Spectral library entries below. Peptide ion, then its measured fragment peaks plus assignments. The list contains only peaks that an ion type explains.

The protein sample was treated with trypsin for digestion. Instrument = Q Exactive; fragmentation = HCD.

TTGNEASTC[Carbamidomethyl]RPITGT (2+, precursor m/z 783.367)
159.076   0.19 [y2-H2O]
172.072   0.11 [int(GN)]
175.106   0.25 [a2]
185.092   0.05 [b2-H2O]
203.102   0.27 [b2]
242.114   0.11 [b3-H2O]
244.094   0.04 [int(NE)]
260.124   0.32 [b3]
273.120   0.04 [int(TGN)]
278.135   0.12 [y3]
301.116   0.14 [int(GNE)]
315.132   0.05 [int(NEA)]
357.140   0.08 [b4-NH3]
374.165   0.15 [b4]
485.202   0.09 [b5-H2O]
486.184   0.16 [b5-NH3]
488.271   0.20 [y5]
503.209   0.21 [b5]
556.238   0.05 [b6-H2O]
557.225   0.11 [b6-NH3]
644.375   0.24 [y6]
644.801   0.08 [b12++]
774.367   0.12 [parent-H2O++]
774.854   0.10 [parent-NH3++]
804.399   0.26 [y7]
905.452   0.42 [y8]
992.481   1.00 [y9]
1063.521   0.75 [y10]
1078.459   0.17 [b10]
1192.563   0.27 [y11]
1288.595   0.15 [b12]
1306.606   0.05 [y12]
1363.626   0.31 [y13]
Assignment confidence: 99%